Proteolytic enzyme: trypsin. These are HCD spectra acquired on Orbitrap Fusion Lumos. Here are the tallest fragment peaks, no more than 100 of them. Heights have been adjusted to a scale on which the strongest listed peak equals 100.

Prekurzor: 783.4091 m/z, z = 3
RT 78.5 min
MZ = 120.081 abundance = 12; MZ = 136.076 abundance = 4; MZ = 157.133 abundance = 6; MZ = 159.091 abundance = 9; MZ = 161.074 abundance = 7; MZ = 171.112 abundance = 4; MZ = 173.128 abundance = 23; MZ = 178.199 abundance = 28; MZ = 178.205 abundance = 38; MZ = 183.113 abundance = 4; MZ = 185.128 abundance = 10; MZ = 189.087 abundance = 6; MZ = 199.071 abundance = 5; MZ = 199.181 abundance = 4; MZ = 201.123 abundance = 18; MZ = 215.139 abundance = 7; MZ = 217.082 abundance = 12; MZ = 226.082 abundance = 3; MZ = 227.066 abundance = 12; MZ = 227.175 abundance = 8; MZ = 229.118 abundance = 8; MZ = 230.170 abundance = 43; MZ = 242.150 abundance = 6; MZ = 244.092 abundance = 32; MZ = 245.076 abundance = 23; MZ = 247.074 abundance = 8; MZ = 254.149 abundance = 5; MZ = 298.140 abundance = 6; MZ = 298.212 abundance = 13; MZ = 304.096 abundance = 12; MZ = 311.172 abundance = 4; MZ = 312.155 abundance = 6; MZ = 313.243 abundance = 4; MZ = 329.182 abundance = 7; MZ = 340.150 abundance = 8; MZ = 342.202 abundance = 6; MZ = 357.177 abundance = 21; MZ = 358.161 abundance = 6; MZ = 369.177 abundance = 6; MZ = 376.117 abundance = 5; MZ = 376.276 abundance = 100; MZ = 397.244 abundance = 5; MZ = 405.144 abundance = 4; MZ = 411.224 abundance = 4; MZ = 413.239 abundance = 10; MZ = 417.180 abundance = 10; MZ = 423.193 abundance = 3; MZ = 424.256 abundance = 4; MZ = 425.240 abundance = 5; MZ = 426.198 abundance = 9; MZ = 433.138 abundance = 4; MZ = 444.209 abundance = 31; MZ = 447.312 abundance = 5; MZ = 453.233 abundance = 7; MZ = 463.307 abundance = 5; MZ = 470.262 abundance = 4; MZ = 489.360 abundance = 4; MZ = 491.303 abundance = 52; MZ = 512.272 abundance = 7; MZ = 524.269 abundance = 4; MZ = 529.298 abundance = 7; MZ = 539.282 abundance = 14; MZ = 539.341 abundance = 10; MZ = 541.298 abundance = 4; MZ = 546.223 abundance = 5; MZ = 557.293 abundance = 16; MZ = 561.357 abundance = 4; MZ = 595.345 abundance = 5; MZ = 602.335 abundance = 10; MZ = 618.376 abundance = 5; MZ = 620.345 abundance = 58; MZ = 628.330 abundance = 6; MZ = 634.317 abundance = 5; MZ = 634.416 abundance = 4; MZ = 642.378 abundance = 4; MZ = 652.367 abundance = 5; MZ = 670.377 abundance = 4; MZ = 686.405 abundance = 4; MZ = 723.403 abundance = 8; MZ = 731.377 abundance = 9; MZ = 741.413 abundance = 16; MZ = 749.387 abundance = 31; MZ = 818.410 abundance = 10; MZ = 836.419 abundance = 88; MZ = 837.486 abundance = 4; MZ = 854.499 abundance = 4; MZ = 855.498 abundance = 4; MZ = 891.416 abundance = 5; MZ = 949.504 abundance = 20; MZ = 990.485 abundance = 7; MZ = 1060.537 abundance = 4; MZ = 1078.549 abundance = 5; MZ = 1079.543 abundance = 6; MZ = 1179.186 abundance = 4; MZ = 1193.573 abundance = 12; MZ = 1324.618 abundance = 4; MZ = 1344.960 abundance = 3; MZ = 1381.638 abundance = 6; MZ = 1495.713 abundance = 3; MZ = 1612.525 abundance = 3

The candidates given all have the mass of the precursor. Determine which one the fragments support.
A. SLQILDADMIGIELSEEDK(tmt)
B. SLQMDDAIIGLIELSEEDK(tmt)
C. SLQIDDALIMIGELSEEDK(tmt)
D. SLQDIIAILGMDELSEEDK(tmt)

Choose D, SLQDIIAILGMDELSEEDK(tmt). Count the b and y ions that match: 11 for A, 9 for B, 10 for C and 17 for D.

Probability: 99%
Marked peaks:
376.28 → y1
491.30 → y2
620.35 → y3
749.39 → y4
836.42 → y5
949.50 → y6
1078.55 → y7
1193.57 → y8
1324.62 → y9
1381.64 → y10
201.12 → b2
329.18 → b3
444.21 → b4
557.29 → b5
670.38 → b6
741.41 → b7
854.50 → b8
602.34 → y3-H2O
731.38 → y4-H2O
818.41 → y5-H2O
1060.54 → y7-H2O
183.11 → b2-H2O
311.17 → b3-H2O
312.16 → b3-NH3
426.20 → b4-H2O
539.28 → b5-H2O
652.37 → b6-H2O
723.40 → b7-H2O
173.13 → a2
529.30 → a5
642.38 → a6
157.13 → internal IA-CO
171.11 → internal LG
185.13 → internal IA
189.09 → internal SE-CO
199.07 → internal SE-H2O
199.18 → internal II-CO
217.08 → internal SE
227.07 → internal DE-H2O
227.18 → internal II
229.12 → internal DI
242.15 → internal LQ
244.09 → internal QD
245.08 → internal DE
247.07 → internal MD
298.21 → internal IIA
304.10 → internal GMD
340.15 → internal DEL-H2O
342.20 → internal DII
357.18 → internal LQD
358.16 → internal DEL
376.12 → internal MDE
413.24 → internal DIIA
417.18 → internal LGMD
433.14 → internal GMDE
470.26 → internal LQDI
230.17 → intact tag
855.50 → b8 M+1
1079.54 → y7 M+1